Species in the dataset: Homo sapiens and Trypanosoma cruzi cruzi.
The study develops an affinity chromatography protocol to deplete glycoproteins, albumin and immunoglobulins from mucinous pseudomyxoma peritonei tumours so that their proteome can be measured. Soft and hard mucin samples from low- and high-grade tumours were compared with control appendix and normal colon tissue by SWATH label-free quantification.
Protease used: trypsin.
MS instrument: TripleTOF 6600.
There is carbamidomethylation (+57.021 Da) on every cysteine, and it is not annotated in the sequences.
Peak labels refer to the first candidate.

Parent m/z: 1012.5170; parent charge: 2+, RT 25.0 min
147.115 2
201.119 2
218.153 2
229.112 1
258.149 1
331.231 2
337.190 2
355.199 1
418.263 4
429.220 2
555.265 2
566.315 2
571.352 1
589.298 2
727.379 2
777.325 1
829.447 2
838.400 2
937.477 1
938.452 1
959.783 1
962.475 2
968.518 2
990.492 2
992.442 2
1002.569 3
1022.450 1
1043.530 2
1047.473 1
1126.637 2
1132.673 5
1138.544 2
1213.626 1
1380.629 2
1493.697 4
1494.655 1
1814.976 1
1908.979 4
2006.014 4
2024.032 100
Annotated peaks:
| m/z | ion |
|---|---|
| 147.115 | y1 |
| 218.153 | y2 |
| 331.231 | y3 |
| 418.263 | y4 |
| 1132.673 | y10 |
| 1908.979 | y18 |
| 777.325 | b8 |
| 1380.629 | b13 |
| 1493.697 | b14 |
| 838.400 | b16-H2O²⁺ |
| 2024.032 | precursor |
Peptide call: DITSDTSGDFRNALLSLAK
Certainty: high, 99%
Matched intensity: 71% | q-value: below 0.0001 | Source protein: Annexin A1 (ANXA1, P04083) | Position in protein: 167-185 | Measured neutral mass: 2023.019 Da | Order not fixed by the main ion series: I2-G8, F10-A13